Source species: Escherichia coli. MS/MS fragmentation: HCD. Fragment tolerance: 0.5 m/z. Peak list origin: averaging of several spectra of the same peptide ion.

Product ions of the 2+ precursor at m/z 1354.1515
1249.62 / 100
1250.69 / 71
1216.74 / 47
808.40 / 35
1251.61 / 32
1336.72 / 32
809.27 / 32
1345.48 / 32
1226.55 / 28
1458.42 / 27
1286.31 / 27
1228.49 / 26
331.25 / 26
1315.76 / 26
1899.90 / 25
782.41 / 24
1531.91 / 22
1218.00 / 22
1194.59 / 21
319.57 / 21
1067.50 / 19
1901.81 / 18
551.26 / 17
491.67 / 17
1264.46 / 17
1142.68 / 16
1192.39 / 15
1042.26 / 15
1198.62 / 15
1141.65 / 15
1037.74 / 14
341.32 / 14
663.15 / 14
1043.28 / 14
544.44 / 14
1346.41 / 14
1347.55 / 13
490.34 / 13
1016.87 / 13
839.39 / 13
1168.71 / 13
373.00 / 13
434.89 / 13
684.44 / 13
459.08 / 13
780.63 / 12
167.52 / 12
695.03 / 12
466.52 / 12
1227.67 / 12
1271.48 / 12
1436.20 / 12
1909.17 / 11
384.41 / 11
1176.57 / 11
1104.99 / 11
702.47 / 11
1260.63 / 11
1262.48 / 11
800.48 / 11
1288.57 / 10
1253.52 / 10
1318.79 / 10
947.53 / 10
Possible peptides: {"HSTTPNGIPDDQEVPTAFEKPDVGR": 0.90}
Modifications: none
Formula: C116H179N33O42
Calculated mass: 2706.2885 Da
Source protein: Sodium/glutamate symporter (gltS, P0AER8)
Peak labels:
y11 1216.74
b8 808.40
precursor-H2O^2+ 1345.48
y3 331.25
y12 1315.76
y17 1899.90
y7-H2O 782.41
y11-H2O 1198.62
y7 800.48
y8 947.53